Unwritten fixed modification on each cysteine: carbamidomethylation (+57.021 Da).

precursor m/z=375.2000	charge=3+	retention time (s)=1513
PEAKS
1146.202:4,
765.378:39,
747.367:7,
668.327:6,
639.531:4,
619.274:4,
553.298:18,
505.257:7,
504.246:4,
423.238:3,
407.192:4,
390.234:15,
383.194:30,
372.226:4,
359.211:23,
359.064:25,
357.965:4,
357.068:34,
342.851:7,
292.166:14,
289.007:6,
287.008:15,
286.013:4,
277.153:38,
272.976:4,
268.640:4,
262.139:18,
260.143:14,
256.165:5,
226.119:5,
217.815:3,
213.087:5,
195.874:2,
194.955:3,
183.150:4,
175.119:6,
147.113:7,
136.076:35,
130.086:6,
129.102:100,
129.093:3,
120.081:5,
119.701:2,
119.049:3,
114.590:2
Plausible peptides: {"MKVPDYKDK": "confident"}
Modifications: none
Theoretical neutral mass: 1122.5743 Da
Error: +3.4 ppm
Bond coverage: 7 of 8
Species: Homo sapiens
Measured neutral mass: 1122.578 Da
Fragment assignments: y1-H2O 129.102, y1-NH3 130.086, immonium Y 136.076, y1 147.113, internal PD 213.087, b2 260.143, y2 262.139, y4-NH3++ 268.640, y4++ 277.153, internal YK 292.166, b3 359.211, y3-H2O 372.226, y6++ 383.194, y3 390.234, internal DYK 407.192, internal PDYK 504.246, y4 553.298, internal PDYKD 619.274, y5 668.327, y6-H2O 747.367, y6 765.378

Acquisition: Biological source: Homo sapiens. Protease: trypsin. Ion dissociation was performed by HCD.